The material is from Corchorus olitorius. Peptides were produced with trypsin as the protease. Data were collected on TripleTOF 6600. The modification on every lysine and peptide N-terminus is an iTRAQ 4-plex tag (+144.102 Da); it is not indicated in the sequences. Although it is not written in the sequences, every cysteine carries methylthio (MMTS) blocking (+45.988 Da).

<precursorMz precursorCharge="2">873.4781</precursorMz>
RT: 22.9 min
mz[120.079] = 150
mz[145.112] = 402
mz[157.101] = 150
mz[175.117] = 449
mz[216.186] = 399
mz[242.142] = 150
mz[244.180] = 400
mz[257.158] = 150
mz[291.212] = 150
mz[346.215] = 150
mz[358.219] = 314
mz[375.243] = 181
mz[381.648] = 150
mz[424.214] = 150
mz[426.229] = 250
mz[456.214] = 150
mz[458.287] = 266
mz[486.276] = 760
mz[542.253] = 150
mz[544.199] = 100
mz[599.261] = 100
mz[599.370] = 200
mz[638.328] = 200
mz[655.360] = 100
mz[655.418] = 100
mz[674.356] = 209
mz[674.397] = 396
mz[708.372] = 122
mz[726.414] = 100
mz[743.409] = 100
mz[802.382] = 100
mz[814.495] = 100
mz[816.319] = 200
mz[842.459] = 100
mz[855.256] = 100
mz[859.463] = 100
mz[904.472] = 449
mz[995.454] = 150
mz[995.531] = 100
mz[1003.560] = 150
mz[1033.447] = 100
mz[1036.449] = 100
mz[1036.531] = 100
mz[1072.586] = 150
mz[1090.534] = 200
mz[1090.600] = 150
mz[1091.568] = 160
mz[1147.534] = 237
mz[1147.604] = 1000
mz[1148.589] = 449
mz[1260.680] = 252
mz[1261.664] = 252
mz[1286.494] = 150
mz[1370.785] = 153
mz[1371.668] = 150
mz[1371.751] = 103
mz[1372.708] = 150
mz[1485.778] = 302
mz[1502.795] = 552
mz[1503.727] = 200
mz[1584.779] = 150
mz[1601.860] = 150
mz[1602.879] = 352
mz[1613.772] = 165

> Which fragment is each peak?
y1 (175.12); y6 (674.40); y8 (904.47); y9 (1003.56); y10 (1090.60); y11 (1147.60); y12 (1260.68); y14 (1502.80); b1 (244.18); b2 (358.22); b3 (486.28); b4 (599.37); b6 (743.41); b7 (842.46); b9 (1072.59); y2-NH3 (257.16); y13-H2O (1370.79); y13-NH3 (1371.75); y14-NH3 (1485.78); b6-NH3 (726.41); a1 (216.19); a3 (458.29); a7 (814.50); intact tag (145.11); y11 isotope (1148.59); y12 isotope (1261.66)

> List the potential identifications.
{"VNQIGSVTESIEAVR": "99%"}

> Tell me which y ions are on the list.
y1, y6, y8, y9, y10, y11, y12 and y14.

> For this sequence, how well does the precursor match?
The computed m/z is 873.4793; the error is therefore -1.4 ppm.

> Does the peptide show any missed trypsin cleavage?
Count: 0.

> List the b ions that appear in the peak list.
b1, b2, b3, b4, b6, b7 and b9.